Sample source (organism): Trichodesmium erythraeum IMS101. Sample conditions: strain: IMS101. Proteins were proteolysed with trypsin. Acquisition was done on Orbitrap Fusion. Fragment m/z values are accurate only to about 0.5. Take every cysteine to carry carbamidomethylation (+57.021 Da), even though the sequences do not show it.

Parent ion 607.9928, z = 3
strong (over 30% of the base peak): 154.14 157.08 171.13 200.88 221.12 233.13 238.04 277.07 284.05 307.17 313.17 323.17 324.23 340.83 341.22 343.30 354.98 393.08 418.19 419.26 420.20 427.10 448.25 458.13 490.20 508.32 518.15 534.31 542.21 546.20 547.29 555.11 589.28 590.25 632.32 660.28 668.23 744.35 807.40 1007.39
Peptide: IFELGAIAEAFIEGDVK
How sure: 90%
Lower-ranked matches: none found
PTMs: none
Calculated mass: 1820.9560 Da
Mass error: +0.3 ppm
Intensity explained: 31%
Bond coverage: 7 of 16
Source protein: Uncharacterized protein (Tery_0193, Q119Z1)
Location: 282-298
Observed mass: 1820.957 Da
Stretches of unproven order: I1-G5, A6-I7, E9-A10, G14-K17
Ion assignments:
ion	m/z
y5	547.29
y7	807.40
a2	233.13
y9	1007.39
y12(2+)	632.32
y6	660.28
y4	418.19
b10(2+)	508.32
b7	744.35